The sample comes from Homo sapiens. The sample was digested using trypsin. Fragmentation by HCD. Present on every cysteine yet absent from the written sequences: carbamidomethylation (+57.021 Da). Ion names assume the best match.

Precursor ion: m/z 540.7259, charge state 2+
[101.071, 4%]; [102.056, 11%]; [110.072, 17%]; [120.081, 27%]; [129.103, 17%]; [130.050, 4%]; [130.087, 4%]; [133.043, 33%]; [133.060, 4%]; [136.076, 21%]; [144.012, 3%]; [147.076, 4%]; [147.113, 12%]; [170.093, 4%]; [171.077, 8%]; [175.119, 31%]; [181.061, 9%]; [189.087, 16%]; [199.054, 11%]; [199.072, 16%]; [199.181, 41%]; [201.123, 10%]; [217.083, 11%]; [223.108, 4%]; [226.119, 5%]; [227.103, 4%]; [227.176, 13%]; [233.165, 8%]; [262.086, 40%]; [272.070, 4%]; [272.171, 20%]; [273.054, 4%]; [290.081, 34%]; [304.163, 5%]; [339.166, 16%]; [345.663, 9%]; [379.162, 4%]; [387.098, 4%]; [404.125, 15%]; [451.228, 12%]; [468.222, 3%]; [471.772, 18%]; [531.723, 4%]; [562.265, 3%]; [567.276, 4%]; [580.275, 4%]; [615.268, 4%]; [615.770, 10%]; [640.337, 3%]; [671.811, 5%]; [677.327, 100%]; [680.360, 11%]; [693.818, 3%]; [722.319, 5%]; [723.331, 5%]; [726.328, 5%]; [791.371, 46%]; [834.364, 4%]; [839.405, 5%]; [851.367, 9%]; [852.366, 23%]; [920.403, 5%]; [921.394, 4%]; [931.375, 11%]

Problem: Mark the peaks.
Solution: y1 +R at 175.119, y2 +E at 304.163, y3 +F at 451.228, y4 +E at 580.275, y5 +P at 677.327, y5++ at 339.166, y6 +N at 791.371, y7 +E at 920.403, b2 +CE at 290.081, b3 +N at 404.125, y4-H2O at 562.265, b2-H2O at 272.070, b3-NH3 at 387.098, a1 at 133.043, a2 at 262.086, p-H2O++ at 531.723, internal PE at 227.103, imm(E) at 102.056, imm(F) at 120.081

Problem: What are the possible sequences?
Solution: CENPEFER (confidence 99%)

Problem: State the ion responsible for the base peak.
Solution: Peak at m/z 677.327, assigned y5: the last 5 residues (PEFER), charge 1+.

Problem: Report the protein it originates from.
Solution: Interleukin-13 receptor subunit alpha-1 (IL13RA1, P78552), residues 282 to 289.